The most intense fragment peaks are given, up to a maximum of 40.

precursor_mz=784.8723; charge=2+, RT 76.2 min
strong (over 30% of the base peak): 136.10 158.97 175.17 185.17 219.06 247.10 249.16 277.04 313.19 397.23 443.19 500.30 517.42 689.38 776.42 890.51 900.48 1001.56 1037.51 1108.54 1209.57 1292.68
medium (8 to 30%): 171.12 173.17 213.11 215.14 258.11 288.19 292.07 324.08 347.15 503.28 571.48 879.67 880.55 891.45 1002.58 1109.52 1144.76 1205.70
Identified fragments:
175.17 y1 +R
347.15 y3 +TA
517.42 y5 +VA
689.38 y7 +GD
776.42 y8 +S
890.51 y9 +N
1037.51 y10 +F
1108.54 y11 +A
1209.57 y12 +T
247.10 b2 +DM
500.30 y5-17
443.19 b4-18
219.06 a2
891.45 y9 isotope
1109.52 y11 isotope
Peptide call: DMLTAFNSGDVATAR
Confidence: 99%
Other candidates: n/a
Modified residues: none; Calculated monoisotopic mass: 1567.7301 Da; Intensity explained: 48%; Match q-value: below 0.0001; Species: Mycolicibacterium smegmatis; Neutral mass: 1567.730 Da

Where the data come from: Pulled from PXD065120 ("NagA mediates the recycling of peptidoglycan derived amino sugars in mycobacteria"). Material from Mycolicibacterium smegmatis was analysed. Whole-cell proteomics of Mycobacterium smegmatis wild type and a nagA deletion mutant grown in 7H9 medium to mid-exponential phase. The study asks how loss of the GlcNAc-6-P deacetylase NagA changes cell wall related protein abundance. Conditions of this sample: material: whole cells; medium: Middlebrook 7H9; time: mid-exponential phase (OD600 0.8); genotype: nagA deletion mutant. The protease used was trypsin. Spectrometer: Orbitrap Fusion. Fragment tolerance: 0.5 m/z.